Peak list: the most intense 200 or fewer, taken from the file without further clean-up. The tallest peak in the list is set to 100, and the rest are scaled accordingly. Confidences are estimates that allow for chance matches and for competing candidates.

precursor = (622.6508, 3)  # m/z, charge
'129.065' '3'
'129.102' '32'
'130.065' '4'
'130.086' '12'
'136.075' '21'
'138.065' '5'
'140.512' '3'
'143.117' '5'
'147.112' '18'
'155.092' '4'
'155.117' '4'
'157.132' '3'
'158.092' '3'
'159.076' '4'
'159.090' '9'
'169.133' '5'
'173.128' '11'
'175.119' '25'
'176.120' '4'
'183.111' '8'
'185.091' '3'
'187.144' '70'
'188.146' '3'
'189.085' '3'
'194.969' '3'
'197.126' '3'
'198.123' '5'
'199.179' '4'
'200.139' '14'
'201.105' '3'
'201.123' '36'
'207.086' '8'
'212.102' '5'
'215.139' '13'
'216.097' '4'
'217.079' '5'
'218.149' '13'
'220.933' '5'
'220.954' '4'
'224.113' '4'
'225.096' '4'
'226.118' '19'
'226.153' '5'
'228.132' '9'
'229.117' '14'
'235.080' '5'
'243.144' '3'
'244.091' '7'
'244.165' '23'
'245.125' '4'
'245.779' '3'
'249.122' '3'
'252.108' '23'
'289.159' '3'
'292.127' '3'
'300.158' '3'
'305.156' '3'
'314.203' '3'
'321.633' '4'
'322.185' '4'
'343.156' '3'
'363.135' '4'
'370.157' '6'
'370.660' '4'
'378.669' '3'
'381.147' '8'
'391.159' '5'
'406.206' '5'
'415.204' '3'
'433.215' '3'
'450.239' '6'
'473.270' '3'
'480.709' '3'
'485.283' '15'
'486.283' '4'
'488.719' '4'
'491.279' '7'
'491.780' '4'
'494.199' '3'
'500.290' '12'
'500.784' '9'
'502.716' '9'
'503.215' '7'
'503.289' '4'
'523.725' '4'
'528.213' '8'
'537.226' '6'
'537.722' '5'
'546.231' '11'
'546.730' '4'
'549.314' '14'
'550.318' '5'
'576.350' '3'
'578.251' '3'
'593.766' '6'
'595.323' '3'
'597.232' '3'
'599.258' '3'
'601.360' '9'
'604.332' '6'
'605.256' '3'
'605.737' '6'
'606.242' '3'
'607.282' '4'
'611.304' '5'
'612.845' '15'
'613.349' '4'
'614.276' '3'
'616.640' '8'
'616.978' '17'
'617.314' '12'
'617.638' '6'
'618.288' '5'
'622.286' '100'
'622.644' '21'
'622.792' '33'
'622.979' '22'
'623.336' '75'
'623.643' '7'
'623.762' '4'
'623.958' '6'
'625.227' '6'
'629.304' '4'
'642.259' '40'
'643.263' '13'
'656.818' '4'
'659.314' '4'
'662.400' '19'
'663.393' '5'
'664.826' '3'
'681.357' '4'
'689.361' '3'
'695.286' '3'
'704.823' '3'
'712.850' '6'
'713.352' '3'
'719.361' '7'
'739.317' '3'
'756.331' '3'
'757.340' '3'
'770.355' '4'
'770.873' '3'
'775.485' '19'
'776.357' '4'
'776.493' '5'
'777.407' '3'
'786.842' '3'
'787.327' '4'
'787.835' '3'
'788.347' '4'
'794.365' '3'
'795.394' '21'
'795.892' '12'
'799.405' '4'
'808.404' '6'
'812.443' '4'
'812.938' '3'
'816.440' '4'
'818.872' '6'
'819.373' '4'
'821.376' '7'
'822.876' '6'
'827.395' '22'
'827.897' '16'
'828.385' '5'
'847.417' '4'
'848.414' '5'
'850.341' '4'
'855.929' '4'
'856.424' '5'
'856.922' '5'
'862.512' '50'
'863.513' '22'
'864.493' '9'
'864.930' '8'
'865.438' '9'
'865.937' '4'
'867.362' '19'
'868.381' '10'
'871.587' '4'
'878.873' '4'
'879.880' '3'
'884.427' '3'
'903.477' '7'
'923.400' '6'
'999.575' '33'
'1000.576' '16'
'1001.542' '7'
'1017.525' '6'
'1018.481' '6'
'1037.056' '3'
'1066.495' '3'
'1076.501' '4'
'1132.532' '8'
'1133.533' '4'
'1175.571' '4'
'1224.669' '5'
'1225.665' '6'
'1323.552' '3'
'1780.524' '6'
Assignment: HNEFNPQHSLLVQFR
Est. probability: 0.99
Not ruled out: none found
PTMs: none | Calculated mass: 1864.9333 Da | Share of listed intensity explained: 36% | From protein: Mothers against decapentaplegic homolog 5 (SMAD5, Q99717)
Peaks accounted for:
| m/z | ion |
|---|---|
| 158.092 | y1-NH3 |
| 175.119 | y1 |
| 176.120 | y1 isotope |
| 224.113 | a2 |
| 235.080 | b2-NH3 |
| 252.108 | b2 |
| 305.156 | y2-NH3 |
| 314.203 | internal SLL |
| 321.633 | b5++ |
| 322.185 | y2 |
| 363.135 | b3-H2O |
| 370.157 | b6++ |
| 370.660 | b6++ isotope |
| 381.147 | b3 |
| 391.159 | internal NEF |
| 433.215 | y3-NH3 |
| 450.239 | y3 |
| 491.279 | y8-H2O++ |
| 491.780 | y8-H2O++ isotope |
| 494.199 | b8-NH3++ |
| 500.290 | y8++ |
| 502.716 | b8++ |
| 503.215 | b8++ isotope |
| 528.213 | b4 |
| 537.226 | b9-H2O++ |
| 537.722 | b9-H2O++ isotope |
| 546.231 | b9++ |
| 546.730 | b9++ isotope |
| 549.314 | y4 |
| 550.318 | y4 isotope |
| 593.766 | b10-H2O++ |
| 604.332 | y10-NH3++ |
| 612.845 | y10++ |
| 613.349 | y10++ isotope |
| 616.640 | precursor-H2O+++ |
| 616.978 | precursor-NH3+++ |
| 617.314 | precursor-NH3+++ isotope |
| 622.644 | precursor+++ |
| 622.979 | precursor+++ isotope |
| 625.227 | b5-NH3 |
| 642.259 | b5 |
| 643.263 | b5 isotope |
| 659.314 | b11++ |
| 662.400 | y5 |
| 739.317 | b6 |
| 775.485 | y6 |
| 776.493 | y6 isotope |
| 799.405 | y13-NH3++ |
| 850.341 | b7-NH3 |
| 855.929 | y14-H2O++ |
| 856.424 | y14-NH3++ |
| 856.922 | y14-NH3++ isotope |
| 862.512 | y7 |
| 863.513 | y7 isotope |
| 864.930 | y14++ |
| 865.438 | y14++ isotope |
| 865.937 | y14++ 2nd isotope |
| 867.362 | b7 |
| 999.575 | y8 |
| 1000.576 | y8 isotope |
| 1224.669 | y10 |
| 1225.665 | y10 isotope |

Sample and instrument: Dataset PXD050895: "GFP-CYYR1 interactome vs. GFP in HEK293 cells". The sample is from Homo sapiens. The study asks which proteins interact with the previously uncharacterised protein CYYR1. HEK293 cells were transfected with GFP-CYYR1 or GFP alone, and lysates were purified on GFP-Trap resin and compared by label-free quantitative proteomics, with five biological replicates per condition. Sample details: strain: HEK293; material: cell lysate; extract: GFP-Trap affinity pull-down. Proteins were subjected to digestion with trypsin. Tandem mass spectra were obtained on Q Exactive HF-X by means of HCD fragmentation.